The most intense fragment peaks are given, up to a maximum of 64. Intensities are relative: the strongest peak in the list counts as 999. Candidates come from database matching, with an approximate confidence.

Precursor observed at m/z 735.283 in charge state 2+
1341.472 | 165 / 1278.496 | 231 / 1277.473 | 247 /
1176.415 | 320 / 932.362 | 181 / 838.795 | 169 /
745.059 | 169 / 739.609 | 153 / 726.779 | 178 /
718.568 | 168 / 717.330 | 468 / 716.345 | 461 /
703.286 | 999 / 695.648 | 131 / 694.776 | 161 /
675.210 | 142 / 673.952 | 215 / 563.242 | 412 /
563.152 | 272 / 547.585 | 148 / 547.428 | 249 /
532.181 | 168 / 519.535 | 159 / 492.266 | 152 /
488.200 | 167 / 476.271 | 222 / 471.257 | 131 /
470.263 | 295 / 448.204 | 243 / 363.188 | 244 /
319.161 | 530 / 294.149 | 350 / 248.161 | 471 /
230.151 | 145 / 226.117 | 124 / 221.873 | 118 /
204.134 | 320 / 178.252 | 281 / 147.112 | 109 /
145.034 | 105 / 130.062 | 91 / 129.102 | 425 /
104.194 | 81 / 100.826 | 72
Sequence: KDEDEEADEDM(ox)K, highly likely
Elemental formula: C56H88N14O30S
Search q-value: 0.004
Residues the ladder does not order: D2-D4, E5-D8, E9-D10
Assigned peaks: 147.112 [y1]; 294.149 [y2]; 1341.472 [y11]; 488.200 [b4]; 932.362 [b8]; 1176.415 [b10]; 129.102 [y1-H2O]; 230.151 [y2-CH4SO]; 1277.473 [y11-CH4SO]; 226.117 [b2-H2O]; 703.286 [p-CH4SO(2+)]; 726.779 [p-NH3(2+)]

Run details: Conditions of this sample: organism: Saccharomyces cerevisiae. The digesting enzyme was trypsin. MS/MS fragmentation: HCD.